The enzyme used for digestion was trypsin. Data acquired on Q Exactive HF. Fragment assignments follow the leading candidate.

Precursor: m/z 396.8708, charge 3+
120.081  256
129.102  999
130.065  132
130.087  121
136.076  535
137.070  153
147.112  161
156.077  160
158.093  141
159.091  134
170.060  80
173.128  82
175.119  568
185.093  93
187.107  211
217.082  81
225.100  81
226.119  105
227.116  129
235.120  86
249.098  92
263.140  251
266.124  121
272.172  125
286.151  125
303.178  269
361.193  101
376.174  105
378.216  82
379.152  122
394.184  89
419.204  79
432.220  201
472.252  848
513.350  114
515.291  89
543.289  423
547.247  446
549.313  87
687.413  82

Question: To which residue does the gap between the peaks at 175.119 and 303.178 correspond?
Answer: The step is 128.059; glutamine (Q) has residue mass 128.059 and matches it.

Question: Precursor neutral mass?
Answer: Neutral mass: 1187.591 Da; formula: (m/z − 1.00728) × 3.

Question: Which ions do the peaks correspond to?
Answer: 158.093 is y1-17 | 175.119 is y1 | 227.116 is b2-17 | 263.140 is b5-18^2+ | 286.151 is y2-17 | 303.178 is y2 | 432.220 is y3 | 472.252 is b4 | 515.291 is a5 | 543.289 is b5 | 547.247 is y4

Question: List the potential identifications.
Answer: SRLDAVDEQR, 99%

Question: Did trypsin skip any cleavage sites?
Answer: 1 (after R2).

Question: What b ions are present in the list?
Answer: b4 and b5.

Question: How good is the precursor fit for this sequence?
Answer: Since the calculated m/z is 396.8704, the error works out to +0.9 ppm.

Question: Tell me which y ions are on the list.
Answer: y1, y2, y3 and y4.